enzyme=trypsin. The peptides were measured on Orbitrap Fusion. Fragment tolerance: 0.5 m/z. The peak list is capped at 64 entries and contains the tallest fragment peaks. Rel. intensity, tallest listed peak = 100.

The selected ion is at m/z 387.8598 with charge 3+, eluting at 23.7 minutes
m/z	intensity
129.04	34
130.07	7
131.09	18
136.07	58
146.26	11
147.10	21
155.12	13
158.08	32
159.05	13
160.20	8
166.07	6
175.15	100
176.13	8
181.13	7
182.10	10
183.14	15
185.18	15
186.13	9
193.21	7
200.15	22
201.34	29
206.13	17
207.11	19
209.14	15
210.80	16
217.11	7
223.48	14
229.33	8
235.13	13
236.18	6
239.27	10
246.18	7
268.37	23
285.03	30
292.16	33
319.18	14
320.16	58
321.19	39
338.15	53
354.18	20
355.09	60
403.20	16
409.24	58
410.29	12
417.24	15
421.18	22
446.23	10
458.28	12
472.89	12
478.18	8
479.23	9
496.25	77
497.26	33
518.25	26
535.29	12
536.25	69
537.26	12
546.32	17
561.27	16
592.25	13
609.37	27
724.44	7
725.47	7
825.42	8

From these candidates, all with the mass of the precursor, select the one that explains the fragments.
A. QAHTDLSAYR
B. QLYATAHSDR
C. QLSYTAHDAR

Candidate A: QAHTDLSAYR.

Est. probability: 99%
Marked peaks:
ion	m/z
imm. Y	136.07
y1-NH3	158.08
y1	175.15
b2-H2O	182.10
b2-NH3	183.14
b2	200.15
b3-H2O	319.18
y2-H2O or b3-NH3	320.16
y2	338.15
y3	409.24
y3 iso1	410.29
b4-NH3	421.18
y4-H2O	478.18
y4-NH3	479.23
y4	496.25
y4 iso1	497.26
b5-H2O	535.29
y5	609.37
y6	724.44
y7	825.42